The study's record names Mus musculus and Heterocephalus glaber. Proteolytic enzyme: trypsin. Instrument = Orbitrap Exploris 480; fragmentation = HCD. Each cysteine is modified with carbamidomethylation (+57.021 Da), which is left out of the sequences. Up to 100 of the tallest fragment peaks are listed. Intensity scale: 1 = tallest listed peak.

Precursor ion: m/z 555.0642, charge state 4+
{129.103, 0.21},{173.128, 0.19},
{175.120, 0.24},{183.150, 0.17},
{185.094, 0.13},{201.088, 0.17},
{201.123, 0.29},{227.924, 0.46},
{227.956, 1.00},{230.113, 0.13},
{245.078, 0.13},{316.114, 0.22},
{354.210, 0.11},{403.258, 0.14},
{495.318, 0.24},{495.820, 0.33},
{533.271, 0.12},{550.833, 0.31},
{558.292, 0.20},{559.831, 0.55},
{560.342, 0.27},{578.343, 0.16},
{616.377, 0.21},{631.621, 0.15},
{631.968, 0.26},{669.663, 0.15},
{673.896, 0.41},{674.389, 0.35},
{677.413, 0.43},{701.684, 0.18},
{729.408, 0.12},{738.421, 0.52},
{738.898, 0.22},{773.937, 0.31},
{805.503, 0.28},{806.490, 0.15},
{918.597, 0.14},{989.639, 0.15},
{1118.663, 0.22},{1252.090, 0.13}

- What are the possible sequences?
  VTQTQLAEDIEALKVQFKR
ID confidence: confident, 99%
Also possible: none

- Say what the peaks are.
  175.120: y1 +R
578.343: y4 +QFK
677.413: y5 +V
805.503: y6 +K
403.258: y6(2+)
918.597: y7 +L
989.639: y8 +A
495.318: y8(2+)
1118.663: y9 +E
559.831: y9(2+)
616.377: y10(2+) +I
673.896: y11(2+) +D
738.421: y12(2+) +E
773.937: y13(2+) +A
201.123: b2 +VT
558.292: b5 +QTQ
550.833: y9-18(2+)
729.408: y12-18(2+)
173.128: a2
201.088: int. AE
230.113: int. TQ
245.078: int. ED
316.114: int. AED

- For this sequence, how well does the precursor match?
  Error in ppm: +5.1 (calculated m/z 555.0614).